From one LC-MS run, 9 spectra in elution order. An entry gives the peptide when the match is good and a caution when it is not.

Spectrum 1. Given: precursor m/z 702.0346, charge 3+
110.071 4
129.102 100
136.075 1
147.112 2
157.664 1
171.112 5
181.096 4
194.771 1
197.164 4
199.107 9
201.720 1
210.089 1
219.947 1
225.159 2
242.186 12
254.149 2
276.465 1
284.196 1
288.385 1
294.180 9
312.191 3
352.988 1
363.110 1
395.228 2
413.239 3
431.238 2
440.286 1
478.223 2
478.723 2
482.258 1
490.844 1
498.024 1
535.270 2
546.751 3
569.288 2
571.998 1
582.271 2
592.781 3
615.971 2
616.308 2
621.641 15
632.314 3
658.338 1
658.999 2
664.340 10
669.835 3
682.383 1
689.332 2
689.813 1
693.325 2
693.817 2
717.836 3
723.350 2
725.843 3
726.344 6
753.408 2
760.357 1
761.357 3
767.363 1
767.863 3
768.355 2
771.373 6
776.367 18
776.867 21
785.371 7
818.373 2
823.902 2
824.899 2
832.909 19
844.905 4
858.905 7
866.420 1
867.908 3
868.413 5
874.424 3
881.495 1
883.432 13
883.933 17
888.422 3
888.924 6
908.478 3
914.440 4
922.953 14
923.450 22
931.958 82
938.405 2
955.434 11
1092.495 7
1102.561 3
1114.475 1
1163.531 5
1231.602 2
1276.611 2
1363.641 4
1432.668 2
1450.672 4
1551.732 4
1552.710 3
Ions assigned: 147.112: y1, 294.180: y2, 431.238: y3, 632.314: y5, 761.357: y6, 955.434: y7, 478.223: y7++, 1092.495: y8, 546.751: y8++, 1163.531: y9, 582.271: y9++, 1276.611: y10, 1363.641: y11, 1450.672: y12, 725.843: y12++, 1551.732: y13, 776.367: y13++, 832.909: y14++, 883.432: y15++, 931.958: y16++, 621.641: y16+++, 664.340: y17+++, 242.186: b2, 440.286: b4, 129.102: y1-H2O, 938.405: y7-NH3, 1432.668: y12-H2O, 767.363: y13-H2O++, 823.902: y14-H2O++, 874.424: y15-H2O++, 922.953: y16-H2O++, 923.450: y16-NH3++, 225.159: b2-NH3, 171.112: internal-PT-CO, 181.096: internal-PT-H2O, 199.107: internal-PT, 312.191: internal-PTI, 413.239: internal-PTIT, 110.071: imm(H), 726.344: y12++ iso1, 776.867: y13++ iso1, 883.933: y15++ iso1
Assignment: IKPTITSSLAHH[Carbamidomethyl]ESNHFK
Estimated confidence: leaning, 70%
Next best: another sequence or form (doubtful, 30%)

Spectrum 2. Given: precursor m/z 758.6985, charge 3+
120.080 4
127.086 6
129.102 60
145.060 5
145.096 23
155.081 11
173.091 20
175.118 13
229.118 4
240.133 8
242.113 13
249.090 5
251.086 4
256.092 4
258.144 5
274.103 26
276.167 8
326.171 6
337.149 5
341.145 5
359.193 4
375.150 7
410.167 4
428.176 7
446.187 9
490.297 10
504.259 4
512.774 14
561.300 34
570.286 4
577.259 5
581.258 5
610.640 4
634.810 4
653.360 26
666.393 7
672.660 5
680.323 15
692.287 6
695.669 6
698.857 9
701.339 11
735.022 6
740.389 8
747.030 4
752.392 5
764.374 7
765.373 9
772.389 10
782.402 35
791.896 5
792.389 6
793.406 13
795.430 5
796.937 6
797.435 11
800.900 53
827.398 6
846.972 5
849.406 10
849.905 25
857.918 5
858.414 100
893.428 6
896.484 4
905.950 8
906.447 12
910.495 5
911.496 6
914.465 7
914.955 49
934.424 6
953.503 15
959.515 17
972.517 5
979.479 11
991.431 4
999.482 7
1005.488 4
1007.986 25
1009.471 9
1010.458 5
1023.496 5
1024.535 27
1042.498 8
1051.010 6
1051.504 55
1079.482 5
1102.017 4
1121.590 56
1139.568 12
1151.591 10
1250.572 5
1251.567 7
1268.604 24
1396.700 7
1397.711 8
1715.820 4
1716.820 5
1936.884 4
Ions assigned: 175.118: y1, 666.393: y5, 795.430: y6, 1715.820: y14, 858.414: y14++, 914.955: y15++, 979.479: y16++, 1007.986: y17++, 1051.504: y18++, 701.339: y18+++, 1102.017: y19++, 735.022: y19+++, 173.091: b2, 446.187: b5, 849.406: y14-H2O++, 849.905: y14-NH3++, 905.950: y15-H2O++, 906.447: y15-NH3++, 999.482: y17-NH3++, 1042.498: y18-H2O++, 155.081: b2-H2O, 242.113: b3-H2O, 428.176: b5-H2O, 145.096: a2, 240.133: internal-ISG-H2O, 256.092: internal-SGE-H2O, 258.144: internal-ISG, 274.103: internal-SGE, 375.150: internal-TSGE, 1716.820: y14 iso1
Assignment: ATSGEISGYNE[Methyl]NNKEYKISR
Estimated confidence: doubtful, 35%
Next best: another sequence or form (leaning, 65%)

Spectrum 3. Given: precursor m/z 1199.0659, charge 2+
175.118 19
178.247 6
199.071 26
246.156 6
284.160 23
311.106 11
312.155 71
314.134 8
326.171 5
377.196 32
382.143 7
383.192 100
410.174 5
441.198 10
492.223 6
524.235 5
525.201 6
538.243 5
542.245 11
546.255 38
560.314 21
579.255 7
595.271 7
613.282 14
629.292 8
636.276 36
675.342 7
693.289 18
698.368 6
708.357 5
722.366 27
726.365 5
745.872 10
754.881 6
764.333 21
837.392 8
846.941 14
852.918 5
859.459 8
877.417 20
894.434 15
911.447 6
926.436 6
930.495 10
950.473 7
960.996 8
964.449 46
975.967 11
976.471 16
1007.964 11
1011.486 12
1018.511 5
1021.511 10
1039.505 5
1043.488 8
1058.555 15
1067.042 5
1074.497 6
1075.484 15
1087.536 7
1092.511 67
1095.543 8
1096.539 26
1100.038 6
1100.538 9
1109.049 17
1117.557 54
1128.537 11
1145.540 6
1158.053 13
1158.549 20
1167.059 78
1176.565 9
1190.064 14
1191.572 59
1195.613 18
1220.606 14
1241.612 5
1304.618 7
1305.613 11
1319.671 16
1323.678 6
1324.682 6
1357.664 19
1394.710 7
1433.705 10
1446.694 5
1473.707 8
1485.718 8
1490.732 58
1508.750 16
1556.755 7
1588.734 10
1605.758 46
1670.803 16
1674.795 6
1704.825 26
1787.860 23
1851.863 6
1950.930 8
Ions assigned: 175.118: y1, 246.156: y2, 377.196: y3, 492.223: y4, 579.255: y5, 636.276: y6, 764.333: y7, 877.417: y8, 964.449: y9, 1092.511: y10, 1191.572: y11, 1319.671: y12, 1433.705: y13, 1490.732: y14, 745.872: y14++, 1605.758: y15, 1704.825: y16, 852.918: y16++, 1851.863: y17, 926.436: y17++, 1007.964: y18++, 1043.488: y19++, 1128.537: y21++, 199.071: b2, 312.155: b3, 383.192: b4, 546.255: b5, 693.289: b6, 1305.613: b12, 1074.497: y10-H2O, 1075.484: y10-NH3, 708.357: y13-H2O++, 1473.707: y14-NH3, 1588.734: y15-NH3, 1787.860: y17-CH4SO, 894.434: y17-CH4SO++, 1950.930: y18-CH4SO, 975.967: y18-CH4SO++, 1011.486: y19-CH4SO++, 1096.539: y21-CH4SO++, 629.292: b6-CH4SO, 1241.612: b12-CH4SO, 284.160: a3, 1167.059: p-CH4SO++, 1190.064: p-H2O++, 311.106: internal-YM[Oxidation], 382.143: internal-AYM[Oxidation], 410.174: internal-YM[Oxidation]V, 525.201: internal-YM[Oxidation]VD, 976.471: y18-CH4SO++ iso1
Assignment: [Delta:H(2)C(2)]-DGLAYM[Oxidation]VDGNKVQSLQGSDMAR
Estimated confidence: fairly confident, 90%
PTMs: an acetaldehyde adduct on the N-terminus and oxidation on M6

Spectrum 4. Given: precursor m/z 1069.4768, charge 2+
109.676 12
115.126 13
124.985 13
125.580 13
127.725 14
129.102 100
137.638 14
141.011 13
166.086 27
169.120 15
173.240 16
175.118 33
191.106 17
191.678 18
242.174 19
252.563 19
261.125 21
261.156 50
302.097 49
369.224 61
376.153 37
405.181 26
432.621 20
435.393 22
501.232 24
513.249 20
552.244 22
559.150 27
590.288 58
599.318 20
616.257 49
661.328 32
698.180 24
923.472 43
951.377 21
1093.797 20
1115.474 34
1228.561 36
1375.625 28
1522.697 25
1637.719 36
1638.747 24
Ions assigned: 261.156: y2, 590.288: y6, 661.328: y7, 1115.474: y10, 1228.561: y11, 1375.625: y12, 1522.697: y13, 1637.719: y14, 302.097: b3, 501.232: b5, 616.257: b6, 129.102: y1-H2O, 405.181: internal-LM[Dioxidation]Q, 552.244: internal-FLM[Dioxidation]Q
Assignment: DGEAKDFFLM[Dioxidation]QYAGSNANK
Estimated confidence: fairly confident, 90%
PTMs: dioxidation on M10

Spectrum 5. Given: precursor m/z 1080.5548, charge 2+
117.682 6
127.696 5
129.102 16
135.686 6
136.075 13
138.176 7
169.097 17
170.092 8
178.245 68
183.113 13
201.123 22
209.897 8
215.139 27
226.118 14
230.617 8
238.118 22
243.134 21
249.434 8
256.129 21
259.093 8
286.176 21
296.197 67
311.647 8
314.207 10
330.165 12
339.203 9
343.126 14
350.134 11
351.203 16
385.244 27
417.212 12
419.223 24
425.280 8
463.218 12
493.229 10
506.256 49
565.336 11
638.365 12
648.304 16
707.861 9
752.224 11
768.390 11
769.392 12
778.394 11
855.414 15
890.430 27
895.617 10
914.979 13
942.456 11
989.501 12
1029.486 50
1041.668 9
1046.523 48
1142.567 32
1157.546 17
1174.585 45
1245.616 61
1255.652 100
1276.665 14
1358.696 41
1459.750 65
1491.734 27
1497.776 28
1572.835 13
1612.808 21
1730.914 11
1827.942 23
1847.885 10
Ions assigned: nothing assigned
Assignment: no confident match

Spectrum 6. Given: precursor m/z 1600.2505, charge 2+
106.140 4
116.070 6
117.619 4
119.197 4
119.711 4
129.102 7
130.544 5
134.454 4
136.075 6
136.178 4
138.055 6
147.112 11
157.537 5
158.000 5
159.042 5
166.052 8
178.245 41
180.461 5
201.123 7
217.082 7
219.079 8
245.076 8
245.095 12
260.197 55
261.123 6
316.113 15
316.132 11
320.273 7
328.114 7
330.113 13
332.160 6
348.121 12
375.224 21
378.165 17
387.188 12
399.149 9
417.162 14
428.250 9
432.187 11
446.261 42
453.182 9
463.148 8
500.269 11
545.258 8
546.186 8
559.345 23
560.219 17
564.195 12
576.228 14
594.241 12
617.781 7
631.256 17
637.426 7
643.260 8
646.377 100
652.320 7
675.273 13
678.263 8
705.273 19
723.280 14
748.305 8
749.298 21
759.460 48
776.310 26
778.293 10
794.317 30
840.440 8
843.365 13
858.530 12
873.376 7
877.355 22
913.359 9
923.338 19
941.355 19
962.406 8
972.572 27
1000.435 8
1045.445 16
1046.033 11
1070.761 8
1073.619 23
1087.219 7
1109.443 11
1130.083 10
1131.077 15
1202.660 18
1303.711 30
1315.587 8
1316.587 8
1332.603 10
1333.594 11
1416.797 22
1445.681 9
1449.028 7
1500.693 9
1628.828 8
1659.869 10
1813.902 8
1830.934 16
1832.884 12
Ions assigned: 147.112: y1, 260.197: y2, 375.224: y3, 446.261: y4, 559.345: y5, 646.377: y6, 759.460: y7, 858.530: y8, 972.572: y9, 1073.619: y10, 1202.660: y11, 1303.711: y12, 1416.797: y13, 1659.869: y15, 1830.934: y17, 1046.033: y19++, 1130.083: y21++, 378.165: b3, 594.241: b5, 723.280: b6, 794.317: b7, 941.355: b8, 1109.443: b10, 129.102: y1-H2O, 428.250: y4-H2O, 1813.902: y17-NH3, 576.228: b5-H2O, 705.273: b6-H2O, 776.310: b7-H2O, 877.355: b8-CH4SO, 923.338: b8-H2O, 1045.445: b10-CH4SO, 913.359: a8, 201.123: internal-IS, 217.082: internal-TD, 219.079: internal-AM[Oxidation], 245.076: internal-DE, 245.095: internal-M[Oxidation]P, 261.123: internal-PY, 316.113: internal-DEA, 316.132: internal-AM[Oxidation]P, 330.113: internal-EAM[Oxidation]-H2O, 332.160: internal-APY, 348.121: internal-EAM[Oxidation], 387.188: internal-SIAD, 417.162: internal-TDEA, 432.187: internal-PYGN, 463.148: internal-DEAM[Oxidation], 675.273: internal-PYGNNE, 136.075: imm(Y)
Assignment: YAE[Methyl]TDEAM[Oxidation]PAPYGNNELTETNVISIADLK
Estimated confidence: fairly confident, 85%
Next best: another sequence or form (doubtful, 15%)
PTMs: methylation on E3 and oxidation on M8

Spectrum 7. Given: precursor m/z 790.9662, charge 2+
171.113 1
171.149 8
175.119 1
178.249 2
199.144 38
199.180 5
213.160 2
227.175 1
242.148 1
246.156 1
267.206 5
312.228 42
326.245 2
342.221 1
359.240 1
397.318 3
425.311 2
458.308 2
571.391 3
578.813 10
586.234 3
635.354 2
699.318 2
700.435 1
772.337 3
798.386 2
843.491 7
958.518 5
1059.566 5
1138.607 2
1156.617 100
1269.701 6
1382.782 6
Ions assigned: 175.119: y1, 246.156: y2, 359.240: y3, 458.308: y4, 571.391: y5, 700.435: y6, 843.491: y7, 958.518: y8, 1059.566: y9, 1156.617: y10, 578.813: y10++, 1269.701: y11, 635.354: y11++, 1382.782: y12, 199.144: b2, 312.228: b3, 425.311: b4, 1138.607: y10-H2O, 171.149: a2, 397.318: a4, 199.180: internal-LI-CO, 213.160: internal-VL, 227.175: internal-LI, 326.245: internal-VLI, 586.234: internal-PTDE[Methyl]E, 699.318: internal-PTDE[Methyl]EI
Assignment: VVLIPTDE[Methyl]EIVIAR
Estimated confidence: fairly confident, 85%
Next best: another sequence or form (doubtful, 15%)
PTMs: methylation on E8
Protein match: Acetate kinase (ackA, A0A1P8JJ29)
Residues: 377-390
Organism: Prevotella intermedia

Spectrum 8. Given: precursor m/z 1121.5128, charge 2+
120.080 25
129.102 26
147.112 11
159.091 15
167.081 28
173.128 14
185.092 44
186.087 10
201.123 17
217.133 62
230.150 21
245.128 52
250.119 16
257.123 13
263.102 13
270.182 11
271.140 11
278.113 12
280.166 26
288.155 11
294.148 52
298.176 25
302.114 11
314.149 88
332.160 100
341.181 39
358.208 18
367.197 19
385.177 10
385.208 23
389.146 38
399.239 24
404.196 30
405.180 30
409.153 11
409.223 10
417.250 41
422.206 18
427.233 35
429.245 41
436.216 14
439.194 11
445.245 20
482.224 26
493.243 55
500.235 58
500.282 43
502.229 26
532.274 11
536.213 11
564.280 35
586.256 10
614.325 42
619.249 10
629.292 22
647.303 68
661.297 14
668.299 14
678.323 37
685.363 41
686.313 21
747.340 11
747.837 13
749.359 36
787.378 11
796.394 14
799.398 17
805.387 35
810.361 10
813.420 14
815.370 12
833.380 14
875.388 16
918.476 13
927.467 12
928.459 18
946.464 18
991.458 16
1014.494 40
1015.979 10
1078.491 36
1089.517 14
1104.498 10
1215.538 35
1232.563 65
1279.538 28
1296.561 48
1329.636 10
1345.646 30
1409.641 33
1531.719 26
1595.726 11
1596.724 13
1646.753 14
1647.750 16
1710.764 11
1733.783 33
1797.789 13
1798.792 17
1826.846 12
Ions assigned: 147.112: y1, 294.148: y2, 422.206: y3, 493.243: y4, 564.280: y5, 678.323: y6, 749.359: y7, 991.458: y9, 1078.491: y10, 1296.561: y11, 1409.641: y12, 1595.726: y13, 1710.764: y14, 1797.789: y15, 245.128: b2, 332.160: b3, 445.245: b4, 532.274: b5, 647.303: b6, 833.380: b7, 946.464: b8, 129.102: y1-H2O, 230.150: y2-CH4SO, 358.208: y3-CH4SO, 404.196: y3-H2O, 405.180: y3-NH3, 429.245: y4-CH4SO, 500.282: y5-CH4SO, 614.325: y6-CH4SO, 661.297: y6-NH3, 685.363: y7-CH4SO, 813.420: y8-CH4SO, 927.467: y9-CH4SO, 1014.494: y10-CH4SO, 1232.563: y11-CH4SO, 1279.538: y11-NH3, 1345.646: y12-CH4SO, 1531.719: y13-CH4SO, 1646.753: y14-CH4SO, 1733.783: y15-CH4SO, 314.149: b3-H2O, 427.233: b4-H2O, 629.292: b6-H2O, 815.370: b7-H2O, 928.459: b8-H2O, 217.133: a2, 417.250: a4, 805.387: a7, 918.476: a8, 1089.517: p-CH4SO++, 167.081: internal-PS-H2O, 173.128: internal-SI-CO, 185.092: internal-PS, 186.087: internal-AN, 201.123: internal-SI, 257.123: internal-ANA, 271.140: internal-AAQ, 280.166: internal-PSI-H2O, 288.155: internal-SIS, 298.176: internal-PSI, 302.114: internal-DW, 385.208: internal-PSIS, 389.146: internal-SDW, 500.235: internal-PSISD, 502.229: internal-ISDW, 686.313: internal-PSISDW, 120.080: imm(F), 159.091: imm(W), 1596.724: y13 iso1, 1647.750: y14-CH4SO iso1, 1798.792: y15 iso1
Assignment: FPSISDWIW[Dioxidation]SNQANAAQM[Oxidation]K
Estimated confidence: fairly confident, 90%
PTMs: dioxidation on W9 and oxidation on M18

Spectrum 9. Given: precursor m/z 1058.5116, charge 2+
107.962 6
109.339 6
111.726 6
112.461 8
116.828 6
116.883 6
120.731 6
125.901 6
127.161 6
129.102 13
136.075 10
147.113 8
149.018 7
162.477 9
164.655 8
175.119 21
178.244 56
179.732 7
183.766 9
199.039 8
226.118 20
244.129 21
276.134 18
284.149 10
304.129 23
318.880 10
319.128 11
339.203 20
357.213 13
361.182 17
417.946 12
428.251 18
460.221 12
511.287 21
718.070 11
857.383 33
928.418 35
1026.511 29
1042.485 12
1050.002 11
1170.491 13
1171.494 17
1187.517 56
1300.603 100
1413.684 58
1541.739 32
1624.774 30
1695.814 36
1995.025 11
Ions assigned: 175.119: y1, 361.182: y3, 857.383: y7, 928.418: y8, 1187.517: y10, 1300.603: y11, 1413.684: y12, 1541.739: y13, 244.129: b2, 357.213: b3, 428.251: b4, 1170.491: y10-NH3, 1624.774: y14-CH4SO, 1695.814: y15-CH4SO, 226.118: b2-H2O, 339.203: b3-H2O, 511.287: b5-CH4SO, 1026.511: p-CH4SO++, 1050.002: p-NH3++, 460.221: internal-LAM[Oxidation]Q, 136.075: imm(Y), 1171.494: y10-NH3 iso1
Assignment: DKLAM[Oxidation]QIIQMAGM[Dioxidation]YLGER
Estimated confidence: fairly confident, 85%
Next best: another sequence or form (doubtful, 15%)
PTMs: oxidation on M5 and dioxidation on M13

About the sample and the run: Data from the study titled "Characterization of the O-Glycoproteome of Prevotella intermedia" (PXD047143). Source species: Prevotella intermedia ATCC 25611 = DSM 20706. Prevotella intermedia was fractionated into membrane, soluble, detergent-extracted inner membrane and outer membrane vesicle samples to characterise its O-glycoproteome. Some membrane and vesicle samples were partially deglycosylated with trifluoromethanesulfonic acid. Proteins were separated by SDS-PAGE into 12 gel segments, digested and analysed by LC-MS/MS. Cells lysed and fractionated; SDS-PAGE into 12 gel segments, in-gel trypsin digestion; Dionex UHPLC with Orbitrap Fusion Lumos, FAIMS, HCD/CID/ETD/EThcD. Sample details: strain: ATCC 25611. The enzyme used for digestion was trypsin. Tandem mass spectra were obtained on Orbitrap Fusion Lumos.